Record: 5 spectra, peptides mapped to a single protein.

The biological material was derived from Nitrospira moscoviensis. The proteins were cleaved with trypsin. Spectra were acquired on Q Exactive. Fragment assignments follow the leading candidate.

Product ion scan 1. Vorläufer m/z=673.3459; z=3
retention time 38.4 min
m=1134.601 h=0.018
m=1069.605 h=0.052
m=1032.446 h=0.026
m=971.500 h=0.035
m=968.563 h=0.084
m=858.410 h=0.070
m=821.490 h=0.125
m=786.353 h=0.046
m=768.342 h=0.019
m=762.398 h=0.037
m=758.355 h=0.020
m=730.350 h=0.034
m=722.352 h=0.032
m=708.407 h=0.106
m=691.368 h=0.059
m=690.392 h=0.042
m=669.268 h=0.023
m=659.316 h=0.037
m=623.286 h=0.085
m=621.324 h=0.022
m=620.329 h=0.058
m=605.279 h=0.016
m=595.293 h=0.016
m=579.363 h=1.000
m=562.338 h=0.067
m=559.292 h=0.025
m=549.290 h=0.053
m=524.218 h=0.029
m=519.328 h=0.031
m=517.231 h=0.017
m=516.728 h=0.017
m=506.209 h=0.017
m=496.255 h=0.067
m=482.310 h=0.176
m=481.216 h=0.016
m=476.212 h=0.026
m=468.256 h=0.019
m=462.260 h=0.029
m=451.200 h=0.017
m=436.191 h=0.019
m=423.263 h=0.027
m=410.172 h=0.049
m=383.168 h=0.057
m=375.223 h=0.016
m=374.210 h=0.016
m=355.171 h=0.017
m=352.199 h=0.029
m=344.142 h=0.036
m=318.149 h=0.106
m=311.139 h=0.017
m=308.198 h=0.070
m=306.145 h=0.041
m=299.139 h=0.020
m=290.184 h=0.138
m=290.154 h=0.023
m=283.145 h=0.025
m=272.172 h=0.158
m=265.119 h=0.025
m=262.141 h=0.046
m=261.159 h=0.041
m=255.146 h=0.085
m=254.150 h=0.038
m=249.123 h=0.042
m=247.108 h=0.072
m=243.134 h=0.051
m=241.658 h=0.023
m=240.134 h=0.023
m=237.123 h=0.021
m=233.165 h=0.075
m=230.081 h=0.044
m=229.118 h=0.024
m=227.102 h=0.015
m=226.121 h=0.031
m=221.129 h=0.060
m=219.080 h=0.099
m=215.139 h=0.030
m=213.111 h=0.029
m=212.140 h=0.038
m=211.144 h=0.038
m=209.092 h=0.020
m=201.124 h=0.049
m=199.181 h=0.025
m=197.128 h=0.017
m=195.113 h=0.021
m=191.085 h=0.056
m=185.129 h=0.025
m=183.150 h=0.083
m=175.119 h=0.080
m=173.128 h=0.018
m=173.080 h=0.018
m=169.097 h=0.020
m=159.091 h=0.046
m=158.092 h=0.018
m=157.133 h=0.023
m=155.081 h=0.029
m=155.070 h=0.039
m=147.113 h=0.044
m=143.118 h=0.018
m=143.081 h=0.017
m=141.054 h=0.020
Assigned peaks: y(1) at 175.119, y(2) at 272.172, y(4) at 482.310, y(4)^2 at 241.658, y(5) at 579.363, y(5)^2 at 290.184, y(6) at 708.407, y(7) at 821.490, y(8) at 968.563, y(9) at 1069.605, b(2) at 219.080, b(3) at 318.149, b(6) at 623.286, b(7) at 786.353, y(1)-17 at 158.092, y(2)-17 at 255.146, y(5)-17 at 562.338, y(6)-18 at 690.392, b(2)-64 at 155.081, b(3)-64 at 254.150, b(6)-64 at 559.292, b(6)-18 at 605.279, b(7)-64 at 722.352, b(7)-18 at 768.342, b(9)-18 at 1032.446, a(2) at 191.085, a(3) at 290.154, a(6) at 595.293, a(7) at 758.355, internal-PI-28 at 183.150, internal-PP at 195.113, internal-EP-18 at 209.092, internal-PI at 211.144, internal-LE-28 at 215.139, internal-TF-28 at 221.129, internal-EP at 227.102, internal-FL-28 at 233.165, internal-YT-28 at 237.123, internal-LE at 243.134, internal-YT-18 at 247.108, internal-TF at 249.123, internal-FL at 261.159, internal-YT at 265.119, internal-FY-28 at 283.145, internal-SAF at 306.145, internal-PPI at 308.198, internal-FY at 311.139
Hits: {"M(ox)AVSAFYYTFLEPPIPR": "firm"}

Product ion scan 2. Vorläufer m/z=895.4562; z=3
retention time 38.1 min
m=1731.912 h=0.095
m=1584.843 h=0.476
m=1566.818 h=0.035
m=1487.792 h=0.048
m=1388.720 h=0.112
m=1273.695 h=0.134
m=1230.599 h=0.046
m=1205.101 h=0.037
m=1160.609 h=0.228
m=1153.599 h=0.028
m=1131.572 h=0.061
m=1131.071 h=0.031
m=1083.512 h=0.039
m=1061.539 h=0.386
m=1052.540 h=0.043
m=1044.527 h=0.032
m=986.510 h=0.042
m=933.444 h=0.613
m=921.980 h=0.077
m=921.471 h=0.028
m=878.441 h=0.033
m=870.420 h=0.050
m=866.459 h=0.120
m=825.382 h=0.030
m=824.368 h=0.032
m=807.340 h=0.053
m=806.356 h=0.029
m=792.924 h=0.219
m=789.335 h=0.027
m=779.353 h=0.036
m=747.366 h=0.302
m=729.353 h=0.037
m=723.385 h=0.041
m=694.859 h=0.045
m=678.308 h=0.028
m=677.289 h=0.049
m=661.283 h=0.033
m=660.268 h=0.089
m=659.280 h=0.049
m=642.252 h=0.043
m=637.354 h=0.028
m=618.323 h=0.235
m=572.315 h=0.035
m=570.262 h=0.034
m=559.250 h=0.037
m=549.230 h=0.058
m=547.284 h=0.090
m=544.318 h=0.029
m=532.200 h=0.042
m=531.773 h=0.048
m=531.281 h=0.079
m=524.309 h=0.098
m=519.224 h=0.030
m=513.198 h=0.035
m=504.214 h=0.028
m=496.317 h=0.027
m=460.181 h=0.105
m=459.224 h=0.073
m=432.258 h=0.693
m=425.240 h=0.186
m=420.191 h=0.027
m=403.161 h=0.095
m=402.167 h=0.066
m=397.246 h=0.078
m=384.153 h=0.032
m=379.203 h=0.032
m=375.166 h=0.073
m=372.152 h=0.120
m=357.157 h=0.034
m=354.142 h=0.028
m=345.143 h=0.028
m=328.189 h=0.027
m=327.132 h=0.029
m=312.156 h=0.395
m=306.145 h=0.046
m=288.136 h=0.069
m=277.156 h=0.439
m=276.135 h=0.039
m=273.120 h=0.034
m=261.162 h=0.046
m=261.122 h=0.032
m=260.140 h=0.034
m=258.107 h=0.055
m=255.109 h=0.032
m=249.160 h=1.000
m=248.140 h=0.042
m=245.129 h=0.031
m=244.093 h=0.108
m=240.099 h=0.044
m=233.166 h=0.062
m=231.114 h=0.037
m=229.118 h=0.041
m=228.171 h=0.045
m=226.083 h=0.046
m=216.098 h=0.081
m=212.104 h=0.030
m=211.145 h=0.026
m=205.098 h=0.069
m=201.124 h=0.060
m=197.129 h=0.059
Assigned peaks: y(4) at 432.258, y(5) at 547.284, y(6) at 618.323, y(7) at 747.366, y(8) at 933.444, y(9) at 1061.539, y(10) at 1160.609, y(11) at 1273.695, y(11)^2 at 637.354, y(12) at 1388.720, y(12)^2 at 694.859, y(13) at 1487.792, y(14) at 1584.843, y(14)^2 at 792.924, y(15) at 1731.912, y(15)^2 at 866.459, y(20)^2 at 1131.071, b(2) at 277.156, b(7) at 825.382, y(7)-18 at 729.353, y(16)-17^2 at 921.980, a(2) at 249.160, internal-PV at 197.129, internal-SI at 201.124, internal-FG at 205.098, internal-TN at 216.098, internal-NE-18 at 226.083, internal-VK at 228.171, internal-DI at 229.118, internal-LF-28 at 233.166, internal-EQ-18 at 240.099, internal-NE at 244.093, internal-FP at 245.129, internal-QF-28 at 248.140, internal-GTN-18 at 255.109, internal-EQ at 258.107, internal-LF at 261.162, internal-GTN at 273.120, internal-QF at 276.135, internal-FGT-18 at 288.136, internal-FGT at 306.145, internal-PVD at 312.156, internal-TNE-18 at 327.132, internal-VDI at 328.189, internal-TNE at 345.143, internal-NEQ-18 at 354.142, internal-NEQ at 372.152, internal-FGTN at 420.191, internal-PVDI at 425.240, internal-FPVD at 459.224, internal-NEQF at 519.224, internal-PVDIV at 524.309, y(20)^2 isotope at 1131.572
Hits: {"YLFGTNEQFPVDIVKWEADGSIR": "firm"}

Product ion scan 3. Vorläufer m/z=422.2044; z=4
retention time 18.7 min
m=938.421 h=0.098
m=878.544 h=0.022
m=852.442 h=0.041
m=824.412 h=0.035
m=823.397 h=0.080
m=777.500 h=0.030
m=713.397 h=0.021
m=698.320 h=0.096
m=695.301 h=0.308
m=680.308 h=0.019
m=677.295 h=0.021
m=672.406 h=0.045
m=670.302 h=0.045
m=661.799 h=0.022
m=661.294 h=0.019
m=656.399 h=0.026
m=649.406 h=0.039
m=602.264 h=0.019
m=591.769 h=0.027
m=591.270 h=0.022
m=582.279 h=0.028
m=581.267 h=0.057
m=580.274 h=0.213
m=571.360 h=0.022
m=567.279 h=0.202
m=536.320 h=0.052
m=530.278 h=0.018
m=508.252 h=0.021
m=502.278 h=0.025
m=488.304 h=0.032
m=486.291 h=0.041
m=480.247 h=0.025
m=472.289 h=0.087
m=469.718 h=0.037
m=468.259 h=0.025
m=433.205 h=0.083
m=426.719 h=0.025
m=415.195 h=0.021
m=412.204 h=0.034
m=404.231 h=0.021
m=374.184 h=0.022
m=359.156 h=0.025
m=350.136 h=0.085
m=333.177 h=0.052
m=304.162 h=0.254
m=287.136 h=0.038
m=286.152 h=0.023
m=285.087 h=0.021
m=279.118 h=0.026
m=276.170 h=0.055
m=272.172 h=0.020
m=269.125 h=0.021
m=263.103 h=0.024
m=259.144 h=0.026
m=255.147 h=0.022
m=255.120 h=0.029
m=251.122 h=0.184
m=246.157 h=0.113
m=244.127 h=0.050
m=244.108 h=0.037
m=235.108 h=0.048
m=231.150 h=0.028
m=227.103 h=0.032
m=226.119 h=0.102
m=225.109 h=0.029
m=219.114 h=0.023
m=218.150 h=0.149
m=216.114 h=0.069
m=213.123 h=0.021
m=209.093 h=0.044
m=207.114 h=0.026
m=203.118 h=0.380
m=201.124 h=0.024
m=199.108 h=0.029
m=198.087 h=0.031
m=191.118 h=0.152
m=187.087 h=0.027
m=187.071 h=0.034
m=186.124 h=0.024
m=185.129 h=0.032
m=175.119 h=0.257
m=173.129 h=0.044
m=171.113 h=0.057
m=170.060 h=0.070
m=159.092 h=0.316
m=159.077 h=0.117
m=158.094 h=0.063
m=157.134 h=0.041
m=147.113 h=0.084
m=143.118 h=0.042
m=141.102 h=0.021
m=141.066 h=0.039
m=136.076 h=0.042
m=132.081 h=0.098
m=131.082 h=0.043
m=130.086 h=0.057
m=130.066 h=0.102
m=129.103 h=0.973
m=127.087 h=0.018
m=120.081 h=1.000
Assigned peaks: y(1) at 175.119, y(2) at 304.162, y(3) at 433.205, y(4) at 580.274, y(5) at 695.301, y(6) at 823.397, y(6)^2 at 412.204, y(7) at 938.421, y(7)^2 at 469.718, y(9)^2 at 591.270, y(11)^2 at 670.302, b(2) at 219.114, b(4) at 404.231, y(1)-17 at 158.094, y(2)-18 at 286.152, y(2)-17 at 287.136, y(3)-18 at 415.195, y(5)-18 at 677.295, y(11)-18^2 at 661.294, a(2) at 191.118, internal-DKD at 359.156, imm F at 120.081, imm W at 159.092, y(9)^2 isotope at 591.769, y(11)-18^2 isotope at 661.799
Hits: {"AFKGTGWDKDFEER": "firm"}
Likely co-fragmented peptide: FMSFDAK [z=2] - y(1) at 147.113, y(2) at 218.150, b(2) at 279.118, y(3) at 333.177, y(4) at 480.247, y(5) at 567.279, y(6) at 698.320

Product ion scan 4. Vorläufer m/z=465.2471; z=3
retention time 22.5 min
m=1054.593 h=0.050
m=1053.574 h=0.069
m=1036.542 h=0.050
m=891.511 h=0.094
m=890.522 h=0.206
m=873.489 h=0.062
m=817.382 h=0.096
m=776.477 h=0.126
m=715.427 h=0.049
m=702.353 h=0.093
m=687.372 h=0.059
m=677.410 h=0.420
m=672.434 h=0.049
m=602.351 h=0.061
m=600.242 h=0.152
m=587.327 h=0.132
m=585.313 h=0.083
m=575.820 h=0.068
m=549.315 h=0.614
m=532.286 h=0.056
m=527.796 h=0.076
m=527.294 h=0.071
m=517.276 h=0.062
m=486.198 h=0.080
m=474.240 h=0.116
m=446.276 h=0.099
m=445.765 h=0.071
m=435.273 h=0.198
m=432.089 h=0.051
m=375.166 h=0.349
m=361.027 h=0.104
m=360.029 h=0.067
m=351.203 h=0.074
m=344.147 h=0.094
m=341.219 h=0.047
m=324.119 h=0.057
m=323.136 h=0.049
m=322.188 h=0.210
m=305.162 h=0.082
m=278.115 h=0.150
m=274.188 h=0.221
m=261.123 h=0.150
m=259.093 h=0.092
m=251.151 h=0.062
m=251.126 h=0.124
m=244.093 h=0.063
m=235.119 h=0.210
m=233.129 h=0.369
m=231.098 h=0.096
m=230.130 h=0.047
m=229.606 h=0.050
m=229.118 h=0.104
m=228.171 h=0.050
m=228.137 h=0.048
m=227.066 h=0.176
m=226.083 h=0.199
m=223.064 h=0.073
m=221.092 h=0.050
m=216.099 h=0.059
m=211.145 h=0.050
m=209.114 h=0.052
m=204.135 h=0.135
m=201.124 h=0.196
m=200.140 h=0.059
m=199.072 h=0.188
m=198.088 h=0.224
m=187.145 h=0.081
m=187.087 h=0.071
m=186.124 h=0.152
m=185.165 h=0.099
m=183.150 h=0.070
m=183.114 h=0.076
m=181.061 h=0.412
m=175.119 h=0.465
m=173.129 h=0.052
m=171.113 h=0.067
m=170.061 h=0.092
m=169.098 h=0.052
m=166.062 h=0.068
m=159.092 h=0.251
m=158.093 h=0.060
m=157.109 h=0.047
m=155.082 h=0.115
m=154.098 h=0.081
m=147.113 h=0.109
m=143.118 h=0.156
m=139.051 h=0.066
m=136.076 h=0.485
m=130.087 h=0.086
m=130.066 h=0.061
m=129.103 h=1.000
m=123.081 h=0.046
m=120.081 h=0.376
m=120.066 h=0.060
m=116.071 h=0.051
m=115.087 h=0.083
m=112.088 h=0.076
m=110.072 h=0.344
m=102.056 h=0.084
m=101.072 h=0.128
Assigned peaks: y(1) at 175.119, y(2) at 322.188, y(3) at 435.273, y(4) at 549.315, y(5) at 677.410, y(6) at 776.477, y(7) at 890.522, y(7)^2 at 445.765, y(8)^2 at 527.294, y(9)^2 at 575.820, b(2) at 244.093, y(1)-18 at 157.109, y(1)-17 at 158.093, y(2)-17 at 305.162, y(4)-17 at 532.286, y(7)-17 at 873.489, b(2)-18 at 226.083, b(2)-17 at 227.066, b(3)-18 at 323.136, b(3)-17 at 324.119, b(4)-18 at 486.198, b(5)-18 at 600.242, a(1) at 101.072, a(2) at 216.099, internal-PYN at 375.166, imm R-17 at 112.088, imm F at 120.081, imm Y at 136.076, y(8)^2 isotope at 527.796
Hits: {"QDPYNVKNIFR": "firm"}

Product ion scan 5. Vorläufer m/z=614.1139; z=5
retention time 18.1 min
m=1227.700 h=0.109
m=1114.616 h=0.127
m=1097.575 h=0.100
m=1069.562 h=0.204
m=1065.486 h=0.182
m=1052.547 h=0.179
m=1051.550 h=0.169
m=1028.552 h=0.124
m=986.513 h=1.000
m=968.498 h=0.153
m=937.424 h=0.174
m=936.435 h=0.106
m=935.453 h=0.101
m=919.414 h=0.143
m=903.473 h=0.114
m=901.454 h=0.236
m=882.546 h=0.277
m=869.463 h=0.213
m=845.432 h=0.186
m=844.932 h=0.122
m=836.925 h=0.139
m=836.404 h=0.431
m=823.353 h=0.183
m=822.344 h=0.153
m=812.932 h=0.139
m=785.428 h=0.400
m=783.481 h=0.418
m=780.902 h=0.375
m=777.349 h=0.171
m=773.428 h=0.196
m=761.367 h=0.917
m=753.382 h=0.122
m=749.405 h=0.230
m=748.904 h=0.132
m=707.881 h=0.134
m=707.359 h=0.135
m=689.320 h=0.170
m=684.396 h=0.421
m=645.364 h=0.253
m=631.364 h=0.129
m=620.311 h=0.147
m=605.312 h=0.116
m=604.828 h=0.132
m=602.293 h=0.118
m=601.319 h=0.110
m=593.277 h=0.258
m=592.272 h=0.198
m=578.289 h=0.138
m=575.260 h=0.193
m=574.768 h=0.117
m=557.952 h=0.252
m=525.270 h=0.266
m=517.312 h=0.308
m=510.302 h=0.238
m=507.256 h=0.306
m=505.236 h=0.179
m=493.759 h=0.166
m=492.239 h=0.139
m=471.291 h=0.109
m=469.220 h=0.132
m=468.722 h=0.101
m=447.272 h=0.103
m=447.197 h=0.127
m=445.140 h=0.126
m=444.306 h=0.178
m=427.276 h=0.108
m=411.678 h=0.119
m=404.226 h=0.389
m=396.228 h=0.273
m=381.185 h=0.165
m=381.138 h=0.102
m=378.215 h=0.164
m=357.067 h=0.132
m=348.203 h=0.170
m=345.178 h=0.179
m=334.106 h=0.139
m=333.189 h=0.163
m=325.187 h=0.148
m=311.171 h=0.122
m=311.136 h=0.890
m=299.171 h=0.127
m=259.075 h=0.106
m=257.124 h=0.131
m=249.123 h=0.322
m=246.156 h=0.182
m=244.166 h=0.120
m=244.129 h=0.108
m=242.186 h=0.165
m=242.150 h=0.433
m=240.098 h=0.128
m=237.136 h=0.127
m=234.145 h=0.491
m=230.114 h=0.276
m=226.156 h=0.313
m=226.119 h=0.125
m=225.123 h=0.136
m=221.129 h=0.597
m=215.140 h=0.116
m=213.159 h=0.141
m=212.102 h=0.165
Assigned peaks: y(2) at 234.145, y(5) at 593.277, y(7) at 761.367, y(7)^2 at 381.185, y(9) at 986.513, y(9)^2 at 493.759, y(10) at 1114.616, y(11) at 1227.700, y(14)^2 at 780.902, y(15)^2 at 844.932, y(16)^3 at 601.319, b(2) at 249.123, b(4) at 492.239, b(5) at 620.311, b(8) at 937.424, b(8)^2 at 469.220, b(9) at 1065.486, y(3)-18 at 345.178, y(5)-18 at 575.260, y(9)-18 at 968.498, y(10)-17 at 1097.575, y(14)-64^2 at 748.904, y(15)-64^2 at 812.932, y(15)-17^2 at 836.404, b(5)-18 at 602.293, b(6)-18 at 689.320, b(8)-18 at 919.414, b(10)-18^2 at 574.768, a(2) at 221.129, internal-M(ox)AD at 334.106, y(14)-64^2 isotope at 749.405, y(15)^2 isotope at 845.432
Hits: {"FTDKQSETQTVLQM(ox)ADLKPKPATEESK": "firm"}

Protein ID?
Putative Nitrite oxidoreductase, cytochrome c containing membrane subunit (NITMOv2_3640, A0A0K2GHE3).

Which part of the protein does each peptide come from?
FTDKQSETQTVLQMADLKPKPATEESK (162-188), QDPYNVKNIFR (241-251), YLFGTNEQFPVDIVKWEADGSIR (441-463), AFKGTGWDKDFEER (464-477), MAVSAFYYTFLEPPIPR (542-558).

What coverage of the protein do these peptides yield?
The peptides cover 92 of the 591 residues, i.e. 16%.